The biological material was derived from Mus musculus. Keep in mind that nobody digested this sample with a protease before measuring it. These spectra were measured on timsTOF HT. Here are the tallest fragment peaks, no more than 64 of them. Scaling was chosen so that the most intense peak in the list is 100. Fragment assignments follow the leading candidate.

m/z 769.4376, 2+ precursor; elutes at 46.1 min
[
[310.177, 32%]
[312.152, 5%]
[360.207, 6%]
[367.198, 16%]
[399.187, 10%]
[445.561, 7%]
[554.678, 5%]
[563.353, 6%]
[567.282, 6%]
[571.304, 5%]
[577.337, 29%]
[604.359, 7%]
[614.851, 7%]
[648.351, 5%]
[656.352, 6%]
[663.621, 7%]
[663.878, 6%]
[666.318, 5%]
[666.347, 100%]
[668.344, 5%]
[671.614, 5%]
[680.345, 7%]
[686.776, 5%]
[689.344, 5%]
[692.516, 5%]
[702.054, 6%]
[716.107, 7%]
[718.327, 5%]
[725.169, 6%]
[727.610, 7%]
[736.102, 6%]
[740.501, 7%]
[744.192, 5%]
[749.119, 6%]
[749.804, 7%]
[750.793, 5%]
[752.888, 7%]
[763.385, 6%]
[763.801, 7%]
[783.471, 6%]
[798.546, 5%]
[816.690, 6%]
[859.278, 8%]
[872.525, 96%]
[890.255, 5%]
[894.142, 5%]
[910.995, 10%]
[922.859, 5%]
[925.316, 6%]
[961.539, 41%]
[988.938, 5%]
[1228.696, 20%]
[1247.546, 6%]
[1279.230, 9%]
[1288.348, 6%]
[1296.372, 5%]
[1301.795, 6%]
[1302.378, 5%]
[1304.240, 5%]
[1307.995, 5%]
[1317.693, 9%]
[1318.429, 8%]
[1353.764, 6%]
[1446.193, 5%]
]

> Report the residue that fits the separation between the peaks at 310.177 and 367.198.
For a gap of 57.021, the match is glycine (G), with residue mass 57.021.

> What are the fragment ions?
y3 310.177
y4 367.198
b4 399.187
PAVPVV internal 563.353
b6 567.282
y6 577.337
b7 666.347
y9 872.525
b10 961.539
b13 1228.696
y14 1353.764

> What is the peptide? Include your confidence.
SPVDPAVPVVPIGPPP, firm

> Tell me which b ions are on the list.
b4, b6, b7, b10 and b13.

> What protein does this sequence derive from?
Pyruvate carboxylase, mitochondrial (Pc, Q05920), residues 523 to 538; the same sequence is also encoded elsewhere (other genes: 1).